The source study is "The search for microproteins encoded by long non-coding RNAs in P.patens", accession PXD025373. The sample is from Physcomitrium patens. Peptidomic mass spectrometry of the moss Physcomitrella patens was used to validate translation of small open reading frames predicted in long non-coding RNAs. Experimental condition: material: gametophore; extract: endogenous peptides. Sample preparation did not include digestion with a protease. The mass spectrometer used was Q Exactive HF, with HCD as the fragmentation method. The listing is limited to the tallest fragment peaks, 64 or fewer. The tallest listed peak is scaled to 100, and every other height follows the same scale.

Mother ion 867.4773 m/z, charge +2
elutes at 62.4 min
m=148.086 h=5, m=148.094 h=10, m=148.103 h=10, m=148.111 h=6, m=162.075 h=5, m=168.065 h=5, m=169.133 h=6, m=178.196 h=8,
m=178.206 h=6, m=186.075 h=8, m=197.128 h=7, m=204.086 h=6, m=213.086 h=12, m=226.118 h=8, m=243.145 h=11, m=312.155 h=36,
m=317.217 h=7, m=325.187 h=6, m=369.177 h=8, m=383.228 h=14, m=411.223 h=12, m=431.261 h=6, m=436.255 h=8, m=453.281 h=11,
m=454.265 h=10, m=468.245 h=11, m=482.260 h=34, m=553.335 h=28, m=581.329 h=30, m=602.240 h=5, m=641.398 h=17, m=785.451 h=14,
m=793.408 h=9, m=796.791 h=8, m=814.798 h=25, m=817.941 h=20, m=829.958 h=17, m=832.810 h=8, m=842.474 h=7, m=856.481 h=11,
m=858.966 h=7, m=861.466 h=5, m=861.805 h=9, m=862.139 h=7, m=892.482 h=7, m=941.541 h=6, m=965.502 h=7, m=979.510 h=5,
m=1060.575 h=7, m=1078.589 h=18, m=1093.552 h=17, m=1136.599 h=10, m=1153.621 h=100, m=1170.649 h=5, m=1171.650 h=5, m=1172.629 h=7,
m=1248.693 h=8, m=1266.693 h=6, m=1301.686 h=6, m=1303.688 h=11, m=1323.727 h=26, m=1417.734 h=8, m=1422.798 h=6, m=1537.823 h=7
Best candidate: VPDVGLPDVSNPLNKIG (0.99)
Modifications: none | Precursor mass error: +2.4 ppm | Share of listed intensity explained: 68% | Bond coverage: 13 of 16 | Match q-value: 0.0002 | Taxon: Physcomitrium patens | Stretches of unproven order: P7-D8, P12-L13, K15-I16
Interpreted peaks: y3 at 317.217 | y4 at 431.261 | y6 at 641.398 | y8 at 842.474 | y9 at 941.541 | y11 at 1153.621 | y13 at 1323.727 | y14 at 1422.798 | y15 at 1537.823 | y16++ at 817.941 | b2 at 197.128 | b3 at 312.155 | b4 at 411.223 | b5 at 468.245 | b6 at 581.329 | b8 at 793.408 | b9 at 892.482 | b10 at 979.510 | b11 at 1093.552 | b13 at 1303.688 | b14 at 1417.734 | b16++ at 829.958 | y11-NH3 at 1136.599 | y12-H2O at 1248.693 | a2 at 169.133 | a4 at 383.228 | a6 at 553.335 | p-NH3++ at 858.966 | internal PD at 213.086 | internal NK at 243.145 | internal NPL at 325.187 | internal PDVG at 369.177 | internal PLNK at 453.281 | internal PDVGL at 482.260